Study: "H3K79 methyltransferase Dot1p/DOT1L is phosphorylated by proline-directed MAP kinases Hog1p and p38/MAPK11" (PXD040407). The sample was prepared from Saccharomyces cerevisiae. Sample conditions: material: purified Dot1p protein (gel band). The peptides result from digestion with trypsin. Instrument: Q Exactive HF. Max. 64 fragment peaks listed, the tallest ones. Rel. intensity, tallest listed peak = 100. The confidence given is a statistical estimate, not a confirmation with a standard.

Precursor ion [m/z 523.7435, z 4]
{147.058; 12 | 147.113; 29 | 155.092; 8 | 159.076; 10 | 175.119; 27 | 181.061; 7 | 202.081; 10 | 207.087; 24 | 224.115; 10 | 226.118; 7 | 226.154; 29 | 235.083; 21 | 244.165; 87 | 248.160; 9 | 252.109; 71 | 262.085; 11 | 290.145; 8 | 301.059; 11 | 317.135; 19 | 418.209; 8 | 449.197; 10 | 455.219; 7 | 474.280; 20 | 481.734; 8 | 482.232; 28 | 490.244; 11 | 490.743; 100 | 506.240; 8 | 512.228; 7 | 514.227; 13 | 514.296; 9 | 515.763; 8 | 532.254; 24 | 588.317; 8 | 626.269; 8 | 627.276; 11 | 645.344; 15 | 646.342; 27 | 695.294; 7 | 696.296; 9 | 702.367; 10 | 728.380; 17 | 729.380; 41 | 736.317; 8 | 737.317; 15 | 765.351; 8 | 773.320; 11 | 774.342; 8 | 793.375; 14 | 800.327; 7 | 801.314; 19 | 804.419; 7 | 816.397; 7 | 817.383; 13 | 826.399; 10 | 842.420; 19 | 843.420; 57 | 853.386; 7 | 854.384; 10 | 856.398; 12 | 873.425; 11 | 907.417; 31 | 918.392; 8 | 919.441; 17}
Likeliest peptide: ASNSSVHSFSSQGNNNGGGRK (90%)
Mods: none
Calculated monoisotopic mass: 2090.9478 Da
Bonds covered: 7 of 20
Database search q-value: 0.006
Source protein: Protein SSD1 (SSD1, P24276)
Residues: 318-338
Organism: Saccharomyces cerevisiae
Measured neutral mass: 2090.945 Da
Residues the ladder does not order: A1-S2, N3-Q12, G17-R20
Fragment assignments: 147.113: y1; 159.076: b2; 474.280: y5; 588.317: y6; 702.367: y7; 765.351: y15-NH3++; 816.397: y8; 856.398: y9-NH3; 873.425: y9